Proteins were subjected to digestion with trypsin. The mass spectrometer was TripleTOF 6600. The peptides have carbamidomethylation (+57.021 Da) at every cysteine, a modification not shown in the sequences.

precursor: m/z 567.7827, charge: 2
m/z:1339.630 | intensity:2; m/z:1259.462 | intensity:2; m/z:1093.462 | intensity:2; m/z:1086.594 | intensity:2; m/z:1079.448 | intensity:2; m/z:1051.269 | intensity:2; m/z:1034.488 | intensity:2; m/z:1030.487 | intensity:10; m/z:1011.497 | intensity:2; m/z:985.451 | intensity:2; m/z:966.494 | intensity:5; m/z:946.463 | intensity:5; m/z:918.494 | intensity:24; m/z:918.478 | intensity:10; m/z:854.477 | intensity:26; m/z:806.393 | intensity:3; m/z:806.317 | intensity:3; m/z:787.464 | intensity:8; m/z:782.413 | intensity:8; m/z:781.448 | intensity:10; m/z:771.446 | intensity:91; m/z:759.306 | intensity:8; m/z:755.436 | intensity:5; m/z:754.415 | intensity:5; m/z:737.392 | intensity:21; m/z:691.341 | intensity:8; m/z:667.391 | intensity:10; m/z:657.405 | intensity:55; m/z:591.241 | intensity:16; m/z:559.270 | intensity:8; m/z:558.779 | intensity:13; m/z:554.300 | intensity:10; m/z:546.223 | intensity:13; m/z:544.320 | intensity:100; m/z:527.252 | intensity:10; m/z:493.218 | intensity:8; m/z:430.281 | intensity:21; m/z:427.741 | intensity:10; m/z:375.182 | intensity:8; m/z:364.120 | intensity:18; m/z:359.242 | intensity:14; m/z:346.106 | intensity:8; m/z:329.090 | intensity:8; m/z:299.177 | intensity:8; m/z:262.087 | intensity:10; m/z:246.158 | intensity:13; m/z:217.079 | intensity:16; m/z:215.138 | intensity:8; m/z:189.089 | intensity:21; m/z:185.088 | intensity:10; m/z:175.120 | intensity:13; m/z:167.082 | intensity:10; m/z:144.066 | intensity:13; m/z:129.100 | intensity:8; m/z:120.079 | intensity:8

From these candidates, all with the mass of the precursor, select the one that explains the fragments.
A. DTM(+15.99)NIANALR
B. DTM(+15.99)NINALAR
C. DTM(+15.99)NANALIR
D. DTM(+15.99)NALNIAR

B, namely DTM(+15.99)NINALAR.

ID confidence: 0.99
Ions assigned:
175.120	y1
189.089	a2
217.079	b2
246.158	y2
262.087	int M(+15.99)N
346.106	b3-H2O
359.242	y3
364.120	b3
430.281	y4
544.320	y5
558.779	precursor-H2O^2
559.270	precursor-NH3^2
591.241	b5
657.405	y6
754.415	y7-NH3
759.306	b7-NH3
771.446	y7
918.478	y8